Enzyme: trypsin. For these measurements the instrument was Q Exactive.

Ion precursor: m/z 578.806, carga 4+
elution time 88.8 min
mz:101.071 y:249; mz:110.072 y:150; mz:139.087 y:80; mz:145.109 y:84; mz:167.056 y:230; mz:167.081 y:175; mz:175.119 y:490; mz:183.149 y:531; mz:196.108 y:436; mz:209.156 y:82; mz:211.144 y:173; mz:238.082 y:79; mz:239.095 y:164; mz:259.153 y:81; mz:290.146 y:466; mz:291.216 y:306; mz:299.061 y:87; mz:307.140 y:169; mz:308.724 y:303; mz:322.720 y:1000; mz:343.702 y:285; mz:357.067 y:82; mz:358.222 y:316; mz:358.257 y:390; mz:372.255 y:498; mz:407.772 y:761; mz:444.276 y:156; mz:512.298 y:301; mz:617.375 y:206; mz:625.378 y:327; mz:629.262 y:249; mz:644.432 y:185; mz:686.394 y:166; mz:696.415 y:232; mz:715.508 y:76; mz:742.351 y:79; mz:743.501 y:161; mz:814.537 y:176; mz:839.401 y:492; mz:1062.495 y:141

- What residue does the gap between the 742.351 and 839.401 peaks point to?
  With a residue mass of 97.053, proline (P) matches the gap of 97.050.

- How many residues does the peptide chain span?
  Its length is 18 residues.

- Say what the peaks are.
  175.12 (y1), 290.15 (y2), 629.26 (y5), 742.35 (y6), 839.40 (y7), 209.16 (b1++), 644.43 (b3), 322.72 (b3++), 743.50 (b4), 372.26 (b4++), 814.54 (b5), 407.77 (b5++), 1062.50 (y10-H3PO4), 715.51 (a4), 183.15 (internal-PL-CO), 211.14 (internal-PL), 101.07 (immonium Q), 110.07 (immonium H), 145.11 (tag ion)

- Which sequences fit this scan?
  (itraq4)-K(itraq4)VQVAPLQGS(ph)PPLSHDDR (almost certain, 99%)

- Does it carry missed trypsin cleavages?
  The number of missed sites is 1: after K1.

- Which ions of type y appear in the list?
  y1, y2, y5, y6 and y7.

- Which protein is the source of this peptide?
  Tight junction protein 2 (Tjp2, Q9Z0U1), residues 98 to 115.